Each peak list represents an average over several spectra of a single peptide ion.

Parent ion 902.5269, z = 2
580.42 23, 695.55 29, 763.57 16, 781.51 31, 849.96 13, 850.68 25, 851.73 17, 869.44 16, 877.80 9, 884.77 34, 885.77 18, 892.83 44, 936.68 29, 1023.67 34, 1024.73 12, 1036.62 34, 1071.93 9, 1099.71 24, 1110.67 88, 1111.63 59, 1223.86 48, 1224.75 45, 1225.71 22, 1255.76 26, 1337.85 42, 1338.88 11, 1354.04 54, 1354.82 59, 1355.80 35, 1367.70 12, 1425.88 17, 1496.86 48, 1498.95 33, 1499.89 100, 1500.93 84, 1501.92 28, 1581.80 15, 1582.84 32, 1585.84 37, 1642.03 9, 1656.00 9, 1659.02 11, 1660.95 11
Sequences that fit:
1. [+304.2054]-YLISSWGIEK[+304.2054] | 99%
Chemical formula: C71[13C]14H134N18[15N]2O22
Bonds covered: 5 of 9
Protein: Assimilatory sulfite reductase (ferredoxin), chloroplastic (SIR, Q9LZ66)
Fragment matches: 580.42 y2, 763.57 b4-H2O, 781.51 b4, 850.68 b5-H2O, 851.73 b5-H2O M+1, 936.68 y5, 1023.67 y6, 1024.73 y6 M+1, 1036.62 b6-H2O, 1110.67 y7, 1223.86 y8

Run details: The sample is from Arabidopsis thaliana. Peptides were fragmented with CID. MS2 resolution: low (0.5 m/z tolerance).